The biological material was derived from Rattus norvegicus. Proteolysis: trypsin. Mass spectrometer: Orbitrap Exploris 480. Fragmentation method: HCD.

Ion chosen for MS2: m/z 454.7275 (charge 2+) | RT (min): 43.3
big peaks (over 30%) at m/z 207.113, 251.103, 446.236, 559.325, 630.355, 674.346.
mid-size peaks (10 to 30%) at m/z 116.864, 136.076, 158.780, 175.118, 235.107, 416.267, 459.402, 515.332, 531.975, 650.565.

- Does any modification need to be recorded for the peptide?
  Yes. Reportable: deamidation on N7.

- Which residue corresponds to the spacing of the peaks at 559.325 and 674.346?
  The peaks are 115.021 apart, matching aspartate (D) with residue mass 115.027.

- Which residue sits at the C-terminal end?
  R (arginine).

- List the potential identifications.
  SFDIGVN(+0.98)R
P(correct): 95%
Next best: none in contention

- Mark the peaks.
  {"y6": 674.346, "y4": 446.236, "a2": 207.113, "y5": 559.325, "y1": 175.118, "b2": 235.107}